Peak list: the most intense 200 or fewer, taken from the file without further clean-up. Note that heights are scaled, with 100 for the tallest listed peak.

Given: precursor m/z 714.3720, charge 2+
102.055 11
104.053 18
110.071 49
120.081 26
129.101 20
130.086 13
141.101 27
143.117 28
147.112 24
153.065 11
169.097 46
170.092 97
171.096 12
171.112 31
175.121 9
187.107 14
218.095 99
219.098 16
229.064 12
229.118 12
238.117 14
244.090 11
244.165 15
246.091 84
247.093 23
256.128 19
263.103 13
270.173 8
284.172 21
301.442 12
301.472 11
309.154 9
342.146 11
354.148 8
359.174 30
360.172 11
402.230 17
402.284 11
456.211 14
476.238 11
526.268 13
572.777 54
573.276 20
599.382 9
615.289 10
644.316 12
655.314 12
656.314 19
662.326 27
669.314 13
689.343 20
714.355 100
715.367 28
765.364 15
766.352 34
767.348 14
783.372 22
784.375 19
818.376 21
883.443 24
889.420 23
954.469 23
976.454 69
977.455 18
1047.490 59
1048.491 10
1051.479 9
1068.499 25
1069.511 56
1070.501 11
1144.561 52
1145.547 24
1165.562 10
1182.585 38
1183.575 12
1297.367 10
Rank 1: GLLPASAENVEEAK (very high, 99%)
PTMs: none
Chemical formula: C61H102N16O23
Precursor error: -0.6 ppm
Intensity explained: 26%
Cleavages seen: 9 of 13
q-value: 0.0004
Observed mass: 1426.729 Da
Residues whose order the peaks leave open: G1-L2, N9-V10, E11-A13
What each peak is: 102.06 (immonium E), 129.10 (y1-H2O), 130.09 (y1-NH3), 143.12 (a2), 147.11 (y1), 171.11 (b2), 238.12 (PAS-H2O internal), 256.13 (PAS internal), 456.21 (PASAE internal), 476.24 (y4), 572.78 (y11 2+), 573.28 (y11 2+ M+1), 689.34 (y6), 818.38 (y7), 889.42 (y8), 976.45 (y9), 977.46 (y9 M+1), 1047.49 (y10), 1048.49 (y10 M+1)

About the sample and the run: The sample was sourced from Sus scrofa domesticus. Protein cleavage by trypsin. Note that the data were acquired on Q Exactive HF with HCD fragmentation.